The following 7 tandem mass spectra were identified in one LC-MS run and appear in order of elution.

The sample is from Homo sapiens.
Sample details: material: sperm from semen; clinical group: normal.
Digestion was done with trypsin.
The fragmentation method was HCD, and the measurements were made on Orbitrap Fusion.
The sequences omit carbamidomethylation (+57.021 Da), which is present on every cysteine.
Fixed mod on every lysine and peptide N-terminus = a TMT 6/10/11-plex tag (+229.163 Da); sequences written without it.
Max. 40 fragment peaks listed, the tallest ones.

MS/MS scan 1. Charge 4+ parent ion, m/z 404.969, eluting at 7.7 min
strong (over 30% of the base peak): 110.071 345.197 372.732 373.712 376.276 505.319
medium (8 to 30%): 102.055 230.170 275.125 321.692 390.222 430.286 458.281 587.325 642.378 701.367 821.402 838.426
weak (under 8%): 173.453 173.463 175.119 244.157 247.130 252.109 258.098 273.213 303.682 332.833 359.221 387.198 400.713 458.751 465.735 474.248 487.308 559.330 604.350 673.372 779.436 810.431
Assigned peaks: 376.276 -> y1 +K; 505.319 -> y2 +E; 642.378 -> y3 +H; 321.692 -> y3++; 779.436 -> y4 +H; 390.222 -> y4++; 458.751 -> y5++ +H; 387.198 -> y7+++ +EN; 345.197 -> b1 +D; 458.281 -> b2 +L; 587.325 -> b3 +E; 701.367 -> b4 +N; 838.426 -> b5 +H; 487.308 -> y2-H2O; 244.157 -> y2-H2O++; 821.402 -> b5-NH3; 430.286 -> a2; 559.330 -> a3; 673.372 -> a4; 810.431 -> a5; 400.713 -> parent-NH3++++; 247.130 -> int. HH-CO; 252.109 -> int. NH; 275.125 -> int. HH; 102.055 -> immonium E; 110.071 -> immonium H; 230.170 -> intact tag
Ranked matches: {"DLENHHHEK": 0.99}
Modified residues: only the fixed ones
Elemental formula: C64[13C]8H111N19[15N]2O21
Intensity explained: 77%
Cleavages seen: 8 of 8
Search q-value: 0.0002
Observed mass: 1615.847 Da

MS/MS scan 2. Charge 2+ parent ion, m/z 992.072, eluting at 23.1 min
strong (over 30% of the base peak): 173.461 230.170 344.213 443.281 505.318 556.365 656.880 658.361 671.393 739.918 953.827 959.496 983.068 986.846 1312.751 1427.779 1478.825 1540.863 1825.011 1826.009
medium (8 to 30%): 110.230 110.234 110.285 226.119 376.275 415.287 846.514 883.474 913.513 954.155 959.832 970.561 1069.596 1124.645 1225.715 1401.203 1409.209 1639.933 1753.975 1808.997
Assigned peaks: 376.275 -> y1 +K; 505.318 -> y2 +E; 1225.715 -> y6; 1312.751 -> y7 +S; 656.880 -> y7++; 1427.779 -> y8 +D; 1540.863 -> y9 +L; 1639.933 -> y10 +V; 344.213 -> b1 +N; 443.281 -> b2 +V; 556.365 -> b3 +L; 671.393 -> b4 +D; 1478.825 -> b9; 739.918 -> b9++; 415.287 -> a2; 983.068 -> parent-H2O++; 230.170 -> intact tag
Ranked matches: {"NVLDSTFKDEK": 0.99}
Modified residues: only the fixed ones
Elemental formula: C80[13C]12H150N17[15N]3O27
Intensity explained: 56%
Cleavages seen: 7 of 10
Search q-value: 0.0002
Observed mass: 1982.129 Da

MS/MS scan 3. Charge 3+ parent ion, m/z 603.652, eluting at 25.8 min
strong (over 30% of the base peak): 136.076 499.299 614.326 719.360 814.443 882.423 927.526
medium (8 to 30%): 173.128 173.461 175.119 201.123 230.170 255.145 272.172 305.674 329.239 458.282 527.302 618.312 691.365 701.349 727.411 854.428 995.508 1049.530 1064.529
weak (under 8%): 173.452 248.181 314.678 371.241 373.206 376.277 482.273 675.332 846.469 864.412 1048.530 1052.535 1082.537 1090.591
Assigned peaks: 175.119 -> y1 +R; 272.172 -> y2 +P; 371.241 -> y3 +V; 499.299 -> y4 +Q; 614.326 -> y5 +D; 727.411 -> y6 +I; 814.443 -> y7 +S; 927.526 -> y8 +I; 1090.591 -> y9 +Y; 329.239 -> b1 +V; 458.282 -> b2 +E; 618.312 -> b3 +C; 719.360 -> b4 +T; 882.423 -> b5 +Y; 995.508 -> b6 +I; 1082.537 -> b7 +S; 255.145 -> y2-NH3; 482.273 -> y4-NH3; 701.349 -> b4-H2O; 864.412 -> b5-H2O; 1064.529 -> b7-H2O; 691.365 -> a4; 854.428 -> a5; 173.128 -> int. IS-CO; 201.123 -> int. IS; 136.076 -> immonium Y; 230.170 -> intact tag
Ranked matches: {"VECTYISIDQVPR": 0.99}
Modified residues: only the fixed ones
Elemental formula: C76[13C]4H130N19[15N]O25S
Intensity explained: 84%
Cleavages seen: 12 of 12
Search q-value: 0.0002
Observed mass: 1807.934 Da

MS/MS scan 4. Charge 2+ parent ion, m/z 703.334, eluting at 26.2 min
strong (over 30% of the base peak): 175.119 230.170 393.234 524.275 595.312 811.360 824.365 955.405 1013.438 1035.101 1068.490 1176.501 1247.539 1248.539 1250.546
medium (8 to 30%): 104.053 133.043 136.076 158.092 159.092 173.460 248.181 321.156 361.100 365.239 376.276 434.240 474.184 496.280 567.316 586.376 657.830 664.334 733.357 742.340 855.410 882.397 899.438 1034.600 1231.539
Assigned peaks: 175.119 -> y1 +R; 811.360 -> y7; 882.397 -> y8 +A; 524.275 -> b2 +FM(+15.99); 595.312 -> b3 +A; 1068.490 -> b8; 158.092 -> y1-NH3; 321.156 -> y2-NH3; 496.280 -> a2; 567.316 -> a3; 104.053 -> immonium M; 136.076 -> immonium Y; 230.170 -> intact tag
Ranked matches: {"FM(+15.99)AEAADSYR": 0.90}
Modified residues: oxidation on M2
Elemental formula: C58[13C]4H93N14[15N]O20S
Intensity explained: 43%
Cleavages seen: 4 of 9
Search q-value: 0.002
Observed mass: 1404.653 Da

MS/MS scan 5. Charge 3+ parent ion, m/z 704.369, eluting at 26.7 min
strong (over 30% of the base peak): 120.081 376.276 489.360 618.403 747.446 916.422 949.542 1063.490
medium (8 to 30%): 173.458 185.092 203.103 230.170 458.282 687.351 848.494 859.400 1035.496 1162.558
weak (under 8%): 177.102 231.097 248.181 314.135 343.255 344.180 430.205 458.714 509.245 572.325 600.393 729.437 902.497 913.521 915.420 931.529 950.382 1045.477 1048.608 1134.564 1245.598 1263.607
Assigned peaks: 376.276 -> y1 +K; 489.360 -> y2 +L; 618.403 -> y3 +E; 747.446 -> y4 +E; 848.494 -> y5 +T; 949.542 -> y6 +T; 1048.608 -> y7 +V; 343.255 -> b1 +I; 458.282 -> b2 +D; 572.325 -> b3 +N; 687.351 -> b4 +D; 859.400 -> b6 +GD; 916.422 -> b7 +G; 1063.490 -> b8 +F; 1162.558 -> b9 +V; 1263.607 -> b10 +T; 600.393 -> y3-H2O; 729.437 -> y4-H2O; 931.529 -> y6-H2O; 1045.477 -> b8-H2O; 1245.598 -> b10-H2O; 1035.496 -> a8; 1134.564 -> a9; 185.092 -> int. TT-H2O; 203.103 -> int. TT; 231.097 -> int. TE; 120.081 -> immonium F; 230.170 -> intact tag
Ranked matches: {"IDNDGDGFVTTEELK": 0.99}
Modified residues: only the fixed ones
Elemental formula: C86[13C]8H149N19[15N]2O33
Intensity explained: 92%
Cleavages seen: 13 of 14
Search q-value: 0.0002
Observed mass: 2110.085 Da

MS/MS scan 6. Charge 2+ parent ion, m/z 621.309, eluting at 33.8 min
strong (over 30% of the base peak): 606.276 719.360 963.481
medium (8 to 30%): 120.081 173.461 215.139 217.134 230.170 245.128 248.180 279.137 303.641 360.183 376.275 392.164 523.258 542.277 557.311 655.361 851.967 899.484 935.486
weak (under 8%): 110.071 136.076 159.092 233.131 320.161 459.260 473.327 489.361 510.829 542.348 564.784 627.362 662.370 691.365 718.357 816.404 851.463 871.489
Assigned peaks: 279.137 -> y2 +M(+15.99)L; 523.258 -> y4 +PF; 606.276 -> b3 +NM(+15.99)D; 719.360 -> b4 +L; 963.481 -> b6 +PF; 215.139 -> y2-CH4SO; 459.260 -> y4-CH4SO; 542.277 -> b3-CH4SO; 655.361 -> b4-CH4SO; 899.484 -> b6-CH4SO; 691.365 -> a4; 935.486 -> a6; 217.134 -> int. PF-CO; 245.128 -> int. PF; 392.164 -> int. PFM(+15.99); 120.081 -> immonium F; 230.170 -> intact tag
Ranked matches: {"NM(+15.99)DLPFM(+15.99)L": 0.99}
Modified residues: oxidation on M2 and oxidation on M7
Elemental formula: C52[13C]4H89N10[15N]O16S2
Intensity explained: 69%
Cleavages seen: 3 of 7
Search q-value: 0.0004
Observed mass: 1240.603 Da

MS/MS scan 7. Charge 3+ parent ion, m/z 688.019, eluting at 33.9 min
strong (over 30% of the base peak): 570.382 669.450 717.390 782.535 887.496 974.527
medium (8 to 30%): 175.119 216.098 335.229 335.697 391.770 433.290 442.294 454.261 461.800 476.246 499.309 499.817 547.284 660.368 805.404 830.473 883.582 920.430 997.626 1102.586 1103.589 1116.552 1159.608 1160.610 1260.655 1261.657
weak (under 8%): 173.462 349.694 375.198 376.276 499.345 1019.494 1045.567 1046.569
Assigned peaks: 175.119 -> y1 +R; 805.404 -> y6; 920.430 -> y7 +D; 1019.494 -> y8 +V; 1116.552 -> y9 +P; 454.261 -> b2 +SH; 349.694 -> b4++ +PF
Ranked matches: {"SHPFFTPVDWAELMR": 0.90}
Modified residues: only the fixed ones
Elemental formula: C94[13C]4H141N22[15N]O24S
Intensity explained: 13%
Cleavages seen: 7 of 14
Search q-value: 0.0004
Observed mass: 2061.035 Da